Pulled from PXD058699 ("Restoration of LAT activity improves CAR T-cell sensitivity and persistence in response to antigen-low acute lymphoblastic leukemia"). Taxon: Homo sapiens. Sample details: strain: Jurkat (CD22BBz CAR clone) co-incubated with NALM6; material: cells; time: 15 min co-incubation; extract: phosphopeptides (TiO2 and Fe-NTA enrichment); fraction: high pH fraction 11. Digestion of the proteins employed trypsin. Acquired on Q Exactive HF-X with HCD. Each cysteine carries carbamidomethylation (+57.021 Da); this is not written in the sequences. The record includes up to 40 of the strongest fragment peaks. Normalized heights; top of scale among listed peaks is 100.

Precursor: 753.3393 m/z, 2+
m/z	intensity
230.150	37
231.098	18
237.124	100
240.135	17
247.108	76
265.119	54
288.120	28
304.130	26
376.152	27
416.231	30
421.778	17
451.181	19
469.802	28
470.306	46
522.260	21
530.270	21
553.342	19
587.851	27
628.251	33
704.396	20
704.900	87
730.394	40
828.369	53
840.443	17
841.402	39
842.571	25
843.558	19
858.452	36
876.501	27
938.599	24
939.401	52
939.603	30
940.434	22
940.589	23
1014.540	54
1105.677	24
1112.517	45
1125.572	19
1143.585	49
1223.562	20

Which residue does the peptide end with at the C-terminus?
That is lysine (K).

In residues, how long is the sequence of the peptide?
It contains 12 residues.

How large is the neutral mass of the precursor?
1504.664 Da; that is (m/z − 1.00728) times 2.

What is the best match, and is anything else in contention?
YTEGVQSLNWT[Phospho]K
How sure: 99%

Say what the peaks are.
628.251 -> y4, 828.369 -> y6, 1112.517 -> y9, 265.119 -> b2, 451.181 -> b4, 230.150 -> y2-H3PO4, 416.231 -> y3-H3PO4, 530.270 -> y4-H3PO4, 730.394 -> y6-H3PO4, 858.452 -> y7-H3PO4, 939.401 -> y7-NH3, 1014.540 -> y9-H3PO4, 1143.585 -> y10-H3PO4, 247.108 -> b2-H2O, 376.152 -> b3-H2O, 237.124 -> a2, 231.098 -> internal TE, 288.120 -> internal TEG

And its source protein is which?
FACT complex subunit SPT16 (SUPT16H, Q9Y5B9), residues 893 to 904.

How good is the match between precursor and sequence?
Error +2.7 ppm vs. calculated m/z 753.3372.

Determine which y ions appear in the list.
y4, y6 and y9.